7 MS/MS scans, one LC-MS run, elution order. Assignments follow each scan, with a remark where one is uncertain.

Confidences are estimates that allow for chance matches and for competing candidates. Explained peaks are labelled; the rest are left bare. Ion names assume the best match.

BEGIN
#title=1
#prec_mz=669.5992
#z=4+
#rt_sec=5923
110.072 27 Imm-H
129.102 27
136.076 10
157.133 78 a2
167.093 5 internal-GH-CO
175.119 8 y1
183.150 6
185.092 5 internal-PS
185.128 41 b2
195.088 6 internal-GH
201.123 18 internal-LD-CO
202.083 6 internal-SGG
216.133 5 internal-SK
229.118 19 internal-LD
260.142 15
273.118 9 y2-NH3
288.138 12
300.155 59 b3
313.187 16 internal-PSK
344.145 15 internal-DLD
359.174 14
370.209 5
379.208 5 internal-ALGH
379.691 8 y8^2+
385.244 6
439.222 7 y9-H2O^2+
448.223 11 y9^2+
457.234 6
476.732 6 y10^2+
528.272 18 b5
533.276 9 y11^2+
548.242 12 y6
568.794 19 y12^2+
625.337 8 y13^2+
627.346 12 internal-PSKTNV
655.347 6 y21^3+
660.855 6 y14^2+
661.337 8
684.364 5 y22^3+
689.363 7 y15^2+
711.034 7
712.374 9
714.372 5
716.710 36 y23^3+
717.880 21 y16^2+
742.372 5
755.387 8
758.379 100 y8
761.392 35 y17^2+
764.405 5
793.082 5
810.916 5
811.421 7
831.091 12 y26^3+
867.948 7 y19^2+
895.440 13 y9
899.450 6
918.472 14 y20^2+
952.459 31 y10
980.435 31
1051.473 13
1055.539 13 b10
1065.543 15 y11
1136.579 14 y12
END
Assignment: ALDLDPSKTNVSGGAIALGHPLGGSGS(fo)R [0.55]; else ALDLDPSKTNVSGGAIALGHPLGGS(fo)GSR [0.35]
Protein: 3-ketoacyl-CoA thiolase, mitochondrial (Acaa2, Q8BWT1)

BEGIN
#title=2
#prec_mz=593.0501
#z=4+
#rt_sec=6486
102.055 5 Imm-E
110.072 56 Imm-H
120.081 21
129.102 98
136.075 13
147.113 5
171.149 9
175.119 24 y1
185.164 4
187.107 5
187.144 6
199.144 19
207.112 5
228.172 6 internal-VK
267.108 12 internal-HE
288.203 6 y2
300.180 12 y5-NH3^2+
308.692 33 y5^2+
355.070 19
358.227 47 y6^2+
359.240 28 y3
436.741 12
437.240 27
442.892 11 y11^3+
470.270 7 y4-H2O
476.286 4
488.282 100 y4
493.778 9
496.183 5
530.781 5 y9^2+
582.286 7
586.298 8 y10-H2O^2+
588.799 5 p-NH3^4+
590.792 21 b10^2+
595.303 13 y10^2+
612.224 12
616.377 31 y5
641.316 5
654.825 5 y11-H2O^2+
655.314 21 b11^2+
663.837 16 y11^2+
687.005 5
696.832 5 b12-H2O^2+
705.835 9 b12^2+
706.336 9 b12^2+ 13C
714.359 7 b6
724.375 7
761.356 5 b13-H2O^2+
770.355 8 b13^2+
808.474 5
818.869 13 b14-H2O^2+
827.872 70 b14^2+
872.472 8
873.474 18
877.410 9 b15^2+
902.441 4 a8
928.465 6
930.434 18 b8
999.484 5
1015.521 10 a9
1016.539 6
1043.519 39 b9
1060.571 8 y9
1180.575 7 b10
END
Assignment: (fo)-LGLMRDDTLHETEDVKEAIR [0.85]
Explained intensity: 67%
Protein: Cytochrome b-c1 complex subunit 7 (Uqcrb, Q9D855)

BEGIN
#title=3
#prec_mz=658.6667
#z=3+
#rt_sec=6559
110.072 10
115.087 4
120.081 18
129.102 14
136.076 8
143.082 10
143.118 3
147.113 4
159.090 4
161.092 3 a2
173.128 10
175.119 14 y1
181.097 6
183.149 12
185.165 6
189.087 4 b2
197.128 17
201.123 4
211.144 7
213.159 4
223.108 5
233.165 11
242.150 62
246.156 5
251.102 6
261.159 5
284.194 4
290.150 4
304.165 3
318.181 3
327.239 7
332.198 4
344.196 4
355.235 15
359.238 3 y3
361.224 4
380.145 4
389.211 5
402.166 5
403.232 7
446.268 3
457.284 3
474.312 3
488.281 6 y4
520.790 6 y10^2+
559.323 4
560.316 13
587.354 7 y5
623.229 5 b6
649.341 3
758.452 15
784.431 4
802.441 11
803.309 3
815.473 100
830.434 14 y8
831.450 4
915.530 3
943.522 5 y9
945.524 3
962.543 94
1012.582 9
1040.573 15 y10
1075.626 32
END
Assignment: TSSAEM(ox)PTIPLGS(fo)AVEAIR [0.35]

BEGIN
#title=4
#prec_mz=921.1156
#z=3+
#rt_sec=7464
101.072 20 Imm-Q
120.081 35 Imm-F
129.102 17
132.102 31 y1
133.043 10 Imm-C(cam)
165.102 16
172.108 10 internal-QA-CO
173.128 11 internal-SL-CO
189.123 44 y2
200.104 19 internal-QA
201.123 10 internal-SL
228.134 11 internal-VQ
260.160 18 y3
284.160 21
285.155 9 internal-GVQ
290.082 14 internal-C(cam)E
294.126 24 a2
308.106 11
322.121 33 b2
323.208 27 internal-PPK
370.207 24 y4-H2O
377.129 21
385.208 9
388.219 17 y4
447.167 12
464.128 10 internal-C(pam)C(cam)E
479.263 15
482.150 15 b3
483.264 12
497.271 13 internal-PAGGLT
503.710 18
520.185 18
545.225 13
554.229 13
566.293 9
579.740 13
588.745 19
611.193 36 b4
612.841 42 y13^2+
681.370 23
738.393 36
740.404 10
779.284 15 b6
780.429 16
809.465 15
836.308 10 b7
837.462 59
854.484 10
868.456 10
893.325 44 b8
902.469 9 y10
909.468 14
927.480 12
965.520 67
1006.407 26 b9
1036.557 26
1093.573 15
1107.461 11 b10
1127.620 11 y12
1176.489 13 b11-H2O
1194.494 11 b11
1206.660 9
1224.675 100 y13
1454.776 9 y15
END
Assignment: FC(pam)C(cam)EPAGGLTSLTEPPKGPGFGVQAGL [0.75]

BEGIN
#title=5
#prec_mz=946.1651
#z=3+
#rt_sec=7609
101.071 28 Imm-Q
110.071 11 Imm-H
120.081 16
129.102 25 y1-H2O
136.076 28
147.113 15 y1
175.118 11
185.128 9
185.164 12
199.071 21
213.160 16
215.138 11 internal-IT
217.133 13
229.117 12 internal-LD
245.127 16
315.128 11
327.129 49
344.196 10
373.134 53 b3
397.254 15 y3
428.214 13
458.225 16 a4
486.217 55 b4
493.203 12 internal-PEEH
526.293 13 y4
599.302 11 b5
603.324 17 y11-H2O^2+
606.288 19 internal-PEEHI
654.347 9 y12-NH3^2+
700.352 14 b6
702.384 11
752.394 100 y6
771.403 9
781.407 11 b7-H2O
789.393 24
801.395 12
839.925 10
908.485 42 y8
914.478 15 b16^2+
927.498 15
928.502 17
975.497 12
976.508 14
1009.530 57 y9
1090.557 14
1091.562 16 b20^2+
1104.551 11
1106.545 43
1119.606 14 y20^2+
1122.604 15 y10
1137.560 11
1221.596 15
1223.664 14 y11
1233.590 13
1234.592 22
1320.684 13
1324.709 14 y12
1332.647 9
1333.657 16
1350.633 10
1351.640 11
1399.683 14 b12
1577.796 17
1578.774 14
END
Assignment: (fo)-DTQLITVDEKLDITTLTGVPEEHIK [0.25]; else DT(fo)QLITVDEKLDITTLTGVPEEHIK [0.25]

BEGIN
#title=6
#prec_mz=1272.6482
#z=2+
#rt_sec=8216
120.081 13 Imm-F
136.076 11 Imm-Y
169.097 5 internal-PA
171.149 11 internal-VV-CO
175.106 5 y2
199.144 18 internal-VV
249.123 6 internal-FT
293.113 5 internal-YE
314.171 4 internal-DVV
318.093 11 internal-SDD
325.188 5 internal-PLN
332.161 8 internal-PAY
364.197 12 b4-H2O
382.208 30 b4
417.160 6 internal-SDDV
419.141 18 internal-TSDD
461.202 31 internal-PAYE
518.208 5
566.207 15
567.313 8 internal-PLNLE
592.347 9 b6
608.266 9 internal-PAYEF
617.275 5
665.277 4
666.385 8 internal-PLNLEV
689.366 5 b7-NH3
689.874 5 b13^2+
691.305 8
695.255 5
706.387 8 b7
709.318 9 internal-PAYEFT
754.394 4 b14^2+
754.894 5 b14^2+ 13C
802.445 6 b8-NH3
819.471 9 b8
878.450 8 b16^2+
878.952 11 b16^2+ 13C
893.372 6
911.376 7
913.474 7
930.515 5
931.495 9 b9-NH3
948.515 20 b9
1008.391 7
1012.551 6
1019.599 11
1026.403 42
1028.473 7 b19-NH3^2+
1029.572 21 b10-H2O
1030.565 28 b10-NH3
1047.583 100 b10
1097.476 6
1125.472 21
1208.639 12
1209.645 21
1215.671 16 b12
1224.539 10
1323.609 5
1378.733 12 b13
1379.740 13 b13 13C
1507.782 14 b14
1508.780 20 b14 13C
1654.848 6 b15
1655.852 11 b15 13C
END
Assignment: (fo)-KGPAPLNLEVPAYEFTSDDVVVVG [0.85]
Explained intensity: 74%
Protein: Cytochrome b-c1 complex subunit Rieske, mitochondrial (Uqcrfs1, Q9CR68)

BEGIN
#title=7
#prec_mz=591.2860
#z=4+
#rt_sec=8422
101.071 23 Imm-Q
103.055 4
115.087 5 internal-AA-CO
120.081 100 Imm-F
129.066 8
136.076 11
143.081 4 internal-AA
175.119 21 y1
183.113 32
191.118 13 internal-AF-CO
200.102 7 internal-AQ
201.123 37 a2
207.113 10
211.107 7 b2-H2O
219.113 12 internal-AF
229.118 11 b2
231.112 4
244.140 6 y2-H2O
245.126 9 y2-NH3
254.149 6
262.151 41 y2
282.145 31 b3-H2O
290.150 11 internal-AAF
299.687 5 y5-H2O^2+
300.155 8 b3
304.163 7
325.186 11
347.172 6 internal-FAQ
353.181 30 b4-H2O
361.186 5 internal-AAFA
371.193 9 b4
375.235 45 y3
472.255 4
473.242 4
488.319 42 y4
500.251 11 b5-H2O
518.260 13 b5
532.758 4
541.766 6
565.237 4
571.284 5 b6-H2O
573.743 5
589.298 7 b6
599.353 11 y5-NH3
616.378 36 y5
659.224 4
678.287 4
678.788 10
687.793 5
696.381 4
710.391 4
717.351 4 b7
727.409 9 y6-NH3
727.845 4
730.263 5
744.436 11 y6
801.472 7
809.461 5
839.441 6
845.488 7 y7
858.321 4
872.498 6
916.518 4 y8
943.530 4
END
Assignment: EVAAFAQFGSDLDAATQQLLSR with an aluminium ion in place of three protons (+23.958 Da) (unlocalised) [0.90]
Protein: ATP synthase F(1) complex subunit alpha, mitochondrial (Atp5f1a, Q03265)

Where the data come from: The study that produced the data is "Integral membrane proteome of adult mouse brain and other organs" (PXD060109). Taxon: Mus musculus. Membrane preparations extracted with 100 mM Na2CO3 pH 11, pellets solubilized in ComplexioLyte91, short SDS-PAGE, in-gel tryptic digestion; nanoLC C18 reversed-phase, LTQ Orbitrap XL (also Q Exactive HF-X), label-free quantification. Sample conditions: genotype: wild type; material: heart; extract: integral membrane fraction (carbonate-extracted); time: adult. Digestion of the proteins employed trypsin.